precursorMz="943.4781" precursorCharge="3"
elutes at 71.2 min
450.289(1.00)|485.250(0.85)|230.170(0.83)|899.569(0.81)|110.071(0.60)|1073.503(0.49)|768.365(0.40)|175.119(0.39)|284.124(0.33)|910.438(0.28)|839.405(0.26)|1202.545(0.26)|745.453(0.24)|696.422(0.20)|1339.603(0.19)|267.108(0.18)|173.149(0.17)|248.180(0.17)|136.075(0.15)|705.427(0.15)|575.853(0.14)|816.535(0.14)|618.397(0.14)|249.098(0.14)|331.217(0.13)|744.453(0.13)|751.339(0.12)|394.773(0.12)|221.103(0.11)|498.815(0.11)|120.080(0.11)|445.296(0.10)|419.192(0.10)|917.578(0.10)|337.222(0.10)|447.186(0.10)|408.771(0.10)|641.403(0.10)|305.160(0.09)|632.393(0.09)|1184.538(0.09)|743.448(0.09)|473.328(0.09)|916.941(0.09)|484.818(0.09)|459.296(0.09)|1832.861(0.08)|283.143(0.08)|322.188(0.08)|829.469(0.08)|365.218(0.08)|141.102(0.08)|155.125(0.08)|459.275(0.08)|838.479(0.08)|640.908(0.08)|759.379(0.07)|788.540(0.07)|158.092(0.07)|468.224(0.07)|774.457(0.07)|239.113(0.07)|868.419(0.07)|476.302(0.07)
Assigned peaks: 175.12 [y1 +R] | 322.19 [y2 +F] | 485.25 [y3 +Y] | 768.37 [y6 +PAD] | 839.41 [y7 +A] | 910.44 [y8 +A] | 1073.50 [y9 +Y] | 1202.55 [y10 +E] | 1339.60 [y11 +H] | 331.22 [b1 +[+229.1629]-T] | 459.28 [b2 +Q] | 816.54 [b3 +K[+229.1629]] | 408.77 [b3²⁺] | 158.09 [y1-NH3] | 305.16 [y2-NH3] | 468.22 [y3-NH3] | 751.34 [y6-NH3] | 1184.54 [y10-H2O] | 899.57 [b4-H3PO4] | 450.29 [b4-H3PO4²⁺] | 498.82 [b5-H3PO4²⁺] | 575.85 [b7-H3PO4²⁺] | 632.39 [b8-H3PO4²⁺] | 696.42 [b9-H3PO4²⁺] | 829.47 [b11-H3PO4²⁺] | 788.54 [a3] | 239.11 [int HE-CO] | 249.10 [int HE-H2O] | 267.11 [int HE] | 284.12 [int PAD] | 365.22 [int PPGL] | 447.19 [int PADY] | 110.07 [imm H] | 120.08 [imm F] | 136.08 [imm Y] | 230.17 [whole tag]
Best candidate: [+229.1629]-TQK[+229.1629]T[+79.9663]PPGLQHEYAAPADYFR - very high
Formula: C120[13C]8H193N30[15N]2O38P; Calculated mass: 2827.4100 Da; Error: +0.9 ppm; Intensity explained: 76%; Backbone bonds with an ion: 12 of 19; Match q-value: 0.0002; From protein: Nucleoporin p58/p45 (NUP58, Q9BVL2); Organism: Homo sapiens; Observed mass: 2827.412 Da; Order taken from the database: T4-Q9, P15-D17

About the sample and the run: The sample comes from Homo sapiens. The sample: strain: HuCCT1; material: biliary tract cancer cells; extract: IMAC phosphopeptide enrichment. The proteins had been digested by trypsin. Data acquired on Q Exactive.